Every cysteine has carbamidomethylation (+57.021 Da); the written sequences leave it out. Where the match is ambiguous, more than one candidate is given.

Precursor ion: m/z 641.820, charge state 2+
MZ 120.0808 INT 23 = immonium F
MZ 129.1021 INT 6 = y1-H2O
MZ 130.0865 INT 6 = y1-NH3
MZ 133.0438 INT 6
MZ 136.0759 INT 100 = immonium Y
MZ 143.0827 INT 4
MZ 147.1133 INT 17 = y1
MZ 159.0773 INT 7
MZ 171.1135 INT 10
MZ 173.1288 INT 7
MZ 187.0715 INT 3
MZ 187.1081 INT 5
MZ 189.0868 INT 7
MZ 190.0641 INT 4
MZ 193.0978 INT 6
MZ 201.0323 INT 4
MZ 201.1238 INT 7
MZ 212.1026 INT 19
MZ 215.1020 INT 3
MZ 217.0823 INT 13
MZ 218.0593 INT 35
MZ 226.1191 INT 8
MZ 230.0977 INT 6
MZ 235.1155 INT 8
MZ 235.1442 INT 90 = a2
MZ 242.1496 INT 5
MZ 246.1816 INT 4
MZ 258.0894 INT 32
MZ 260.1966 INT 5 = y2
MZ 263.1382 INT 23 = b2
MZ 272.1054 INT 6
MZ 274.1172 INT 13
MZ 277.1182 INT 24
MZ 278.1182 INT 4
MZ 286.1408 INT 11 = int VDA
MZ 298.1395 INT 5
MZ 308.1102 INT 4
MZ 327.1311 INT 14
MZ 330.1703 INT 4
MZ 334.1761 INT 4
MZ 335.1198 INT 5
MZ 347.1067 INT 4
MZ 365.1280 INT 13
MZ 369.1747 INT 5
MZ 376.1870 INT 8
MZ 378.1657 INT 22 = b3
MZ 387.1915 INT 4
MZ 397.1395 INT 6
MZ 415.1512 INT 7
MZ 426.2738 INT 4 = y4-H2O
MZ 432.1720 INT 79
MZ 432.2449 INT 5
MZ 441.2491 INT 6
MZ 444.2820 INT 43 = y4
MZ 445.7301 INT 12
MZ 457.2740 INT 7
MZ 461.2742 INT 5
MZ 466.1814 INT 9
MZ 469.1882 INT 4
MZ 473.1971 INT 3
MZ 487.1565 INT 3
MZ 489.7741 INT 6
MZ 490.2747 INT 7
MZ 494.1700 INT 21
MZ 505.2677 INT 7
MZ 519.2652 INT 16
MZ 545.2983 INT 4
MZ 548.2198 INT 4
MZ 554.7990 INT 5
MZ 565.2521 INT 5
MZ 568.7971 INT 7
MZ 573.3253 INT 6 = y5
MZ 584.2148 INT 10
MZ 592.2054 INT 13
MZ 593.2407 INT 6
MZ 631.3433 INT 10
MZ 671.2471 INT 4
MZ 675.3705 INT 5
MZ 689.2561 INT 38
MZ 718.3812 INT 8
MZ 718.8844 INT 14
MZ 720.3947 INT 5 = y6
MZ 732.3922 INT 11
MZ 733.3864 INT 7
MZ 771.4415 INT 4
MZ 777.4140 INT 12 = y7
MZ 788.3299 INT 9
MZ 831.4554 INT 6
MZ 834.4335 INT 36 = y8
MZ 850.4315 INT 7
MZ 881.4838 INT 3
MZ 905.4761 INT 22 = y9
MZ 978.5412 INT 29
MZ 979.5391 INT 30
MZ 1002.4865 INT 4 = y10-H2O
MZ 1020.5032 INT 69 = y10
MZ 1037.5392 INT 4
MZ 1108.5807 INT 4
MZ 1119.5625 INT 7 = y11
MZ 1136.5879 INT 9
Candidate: YVDAGGFEPSIK
Confidence: almost certain, 99%
Mods: none
Chemical formula: C59H87N13O19
Backbone bonds with an ion: 10 of 11
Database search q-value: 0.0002
Protein: DNA, SC111 (AO090701000344, Q2U8P6)
Residues: 319-330
Stretches of unproven order: P9-S10

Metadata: Species listed for the study: Lathyrus oleraceus and Aspergillus oryzae RIB40. Experimental condition: material: aqueous extract of colonized pea; time: 7 days; medium: whole yellow pea (solid-state fermentation). Protease: trypsin. These spectra were measured on Orbitrap Exploris 480.